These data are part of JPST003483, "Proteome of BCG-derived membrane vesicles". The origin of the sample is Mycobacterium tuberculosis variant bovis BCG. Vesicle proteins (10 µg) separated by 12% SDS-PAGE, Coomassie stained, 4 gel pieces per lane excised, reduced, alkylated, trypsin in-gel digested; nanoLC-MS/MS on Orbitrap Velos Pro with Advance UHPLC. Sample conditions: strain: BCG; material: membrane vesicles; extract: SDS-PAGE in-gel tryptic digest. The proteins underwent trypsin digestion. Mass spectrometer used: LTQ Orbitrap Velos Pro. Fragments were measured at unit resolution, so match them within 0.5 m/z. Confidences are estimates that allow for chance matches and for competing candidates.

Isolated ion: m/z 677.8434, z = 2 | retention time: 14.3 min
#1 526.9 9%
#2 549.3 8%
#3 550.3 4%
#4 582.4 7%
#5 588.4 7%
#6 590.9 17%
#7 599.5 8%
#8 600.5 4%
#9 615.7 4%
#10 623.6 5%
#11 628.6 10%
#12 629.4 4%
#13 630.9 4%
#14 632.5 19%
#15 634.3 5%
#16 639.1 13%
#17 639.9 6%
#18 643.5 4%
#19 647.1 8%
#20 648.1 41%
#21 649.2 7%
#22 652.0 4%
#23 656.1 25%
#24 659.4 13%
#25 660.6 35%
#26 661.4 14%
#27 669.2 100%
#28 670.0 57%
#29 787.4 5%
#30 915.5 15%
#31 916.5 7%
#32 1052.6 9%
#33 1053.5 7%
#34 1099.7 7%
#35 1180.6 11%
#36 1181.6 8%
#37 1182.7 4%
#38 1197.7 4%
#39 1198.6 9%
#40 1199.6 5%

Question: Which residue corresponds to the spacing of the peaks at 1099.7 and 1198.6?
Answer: The gap is 98.9, which matches valine (V), residue mass 99.1.

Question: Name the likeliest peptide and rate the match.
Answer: RVTGNC(+57.02)VQHQR
How sure: probable

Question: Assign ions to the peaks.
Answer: 1099.7 -> y9, 1198.6 -> y10, 787.4 -> b7, 915.5 -> b8, 1052.6 -> b9, 526.9 -> b9^2, 1180.6 -> b10, 590.9 -> b10^2 or y10-18^2, 669.2 -> prec-18^2, 916.5 -> b8 13C, 1053.5 -> b9 13C, 1199.6 -> y10 13C